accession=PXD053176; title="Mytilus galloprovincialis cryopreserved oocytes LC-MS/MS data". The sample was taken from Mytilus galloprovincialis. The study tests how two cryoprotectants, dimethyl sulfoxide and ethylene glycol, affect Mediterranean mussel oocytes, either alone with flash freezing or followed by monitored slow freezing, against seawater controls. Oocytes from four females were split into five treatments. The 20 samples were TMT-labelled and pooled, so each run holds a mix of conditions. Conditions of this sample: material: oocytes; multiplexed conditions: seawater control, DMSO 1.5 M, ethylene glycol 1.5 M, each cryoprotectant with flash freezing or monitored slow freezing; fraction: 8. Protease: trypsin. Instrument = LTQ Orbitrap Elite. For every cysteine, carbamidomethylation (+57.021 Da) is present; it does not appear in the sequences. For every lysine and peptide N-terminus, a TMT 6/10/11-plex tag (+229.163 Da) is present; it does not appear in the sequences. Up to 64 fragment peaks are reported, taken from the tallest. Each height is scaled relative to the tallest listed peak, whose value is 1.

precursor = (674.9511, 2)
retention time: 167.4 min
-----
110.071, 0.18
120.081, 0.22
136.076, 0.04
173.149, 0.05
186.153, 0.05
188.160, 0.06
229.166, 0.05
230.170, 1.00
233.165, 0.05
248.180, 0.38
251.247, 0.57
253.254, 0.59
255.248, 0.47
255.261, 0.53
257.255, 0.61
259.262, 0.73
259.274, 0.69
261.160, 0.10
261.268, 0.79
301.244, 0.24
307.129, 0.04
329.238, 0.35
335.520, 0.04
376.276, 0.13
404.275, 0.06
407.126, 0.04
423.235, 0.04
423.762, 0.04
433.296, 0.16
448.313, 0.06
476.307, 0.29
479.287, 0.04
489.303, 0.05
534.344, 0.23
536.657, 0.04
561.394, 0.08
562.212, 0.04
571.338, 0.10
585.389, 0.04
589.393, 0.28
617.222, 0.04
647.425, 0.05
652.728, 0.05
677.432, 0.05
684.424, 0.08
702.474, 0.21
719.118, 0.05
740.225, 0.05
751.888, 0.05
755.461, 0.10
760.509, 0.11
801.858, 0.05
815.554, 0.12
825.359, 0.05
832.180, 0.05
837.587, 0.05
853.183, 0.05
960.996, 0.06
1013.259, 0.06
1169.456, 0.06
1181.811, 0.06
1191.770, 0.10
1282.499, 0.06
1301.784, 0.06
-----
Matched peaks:
m/z 376.28: y1 +K
m/z 433.30: y2 +G
m/z 534.34: y3 +T
m/z 647.43: y4 +L
m/z 760.51: y5 +L
m/z 329.24: b1 +V
m/z 476.31: b2 +F
m/z 589.39: b3 +L
m/z 702.47: b4 +L
m/z 815.55: b5 +L
m/z 301.24: a1
m/z 448.31: a2
m/z 561.39: a3
m/z 120.08: imm F
m/z 230.17: tag ion
Match: VFLLLTGK 99%
Modified residues: only the fixed ones | Chemical formula: C60[13C]8H115N11[15N]2O14 | Mass error: -1.4 ppm | Bond coverage: 7 of 7 | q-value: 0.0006 | Organism: Mytilus galloprovincialis